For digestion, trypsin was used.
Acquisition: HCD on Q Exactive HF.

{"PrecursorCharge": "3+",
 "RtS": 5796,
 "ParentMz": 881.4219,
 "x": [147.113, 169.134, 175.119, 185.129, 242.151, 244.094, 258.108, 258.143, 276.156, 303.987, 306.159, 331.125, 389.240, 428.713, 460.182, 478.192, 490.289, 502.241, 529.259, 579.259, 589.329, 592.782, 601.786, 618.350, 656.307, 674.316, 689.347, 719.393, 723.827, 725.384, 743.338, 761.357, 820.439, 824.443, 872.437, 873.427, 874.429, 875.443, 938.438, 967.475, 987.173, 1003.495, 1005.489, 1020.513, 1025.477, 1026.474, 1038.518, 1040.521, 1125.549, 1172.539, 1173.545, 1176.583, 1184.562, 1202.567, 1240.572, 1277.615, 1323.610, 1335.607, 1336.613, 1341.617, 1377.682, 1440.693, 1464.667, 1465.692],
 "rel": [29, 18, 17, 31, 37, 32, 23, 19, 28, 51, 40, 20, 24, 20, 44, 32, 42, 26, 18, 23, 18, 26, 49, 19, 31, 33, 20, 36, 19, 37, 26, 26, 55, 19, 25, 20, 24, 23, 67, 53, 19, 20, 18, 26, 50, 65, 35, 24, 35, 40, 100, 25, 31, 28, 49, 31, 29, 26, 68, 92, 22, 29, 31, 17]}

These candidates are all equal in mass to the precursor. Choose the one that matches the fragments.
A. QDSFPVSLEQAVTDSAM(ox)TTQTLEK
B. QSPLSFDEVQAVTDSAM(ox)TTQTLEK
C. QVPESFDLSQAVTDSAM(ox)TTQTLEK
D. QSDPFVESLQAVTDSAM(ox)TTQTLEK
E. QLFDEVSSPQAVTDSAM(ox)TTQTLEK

The peptide is QDSFPVSLEQAVTDSAM(ox)TTQTLEK (A).

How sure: 99%
Identified fragments:
| m/z | ion |
|---|---|
| 147.113 | y1 |
| 244.094 | b2 |
| 258.108 | int. EQ |
| 258.143 | y2-H2O |
| 276.156 | y2 |
| 331.125 | b3 |
| 389.240 | y3 |
| 460.182 | b4-H2O |
| 478.192 | b4 |
| 490.289 | y4 |
| 618.350 | y5 |
| 656.307 | b6-H2O |
| 674.316 | b6 |
| 719.393 | y6 |
| 743.338 | b7-H2O |
| 761.357 | b7 |
| 820.439 | y7 |
| 874.429 | b8 |
| 967.475 | y8 |
| 1020.513 | y9-H2O |
| 1038.518 | y9 |
| 1125.549 | y10 |
| 1176.583 | y11-CH4SO |
| 1184.562 | b11-H2O |
| 1202.567 | b11 |
| 1240.572 | y11 |
| 1277.615 | y12-CH4SO |
| 1323.610 | y12-H2O |
| 1341.617 | y12 |
| 1440.693 | y13 |
Probably co-isolated: ALIQYFSPYVSADMR, 2+, precursor 880.94. Ions: y1 175.119, b2 185.129, y2 306.159, y5 579.259, y8 938.438, y9 1025.477, y10 1172.539, y11 1335.607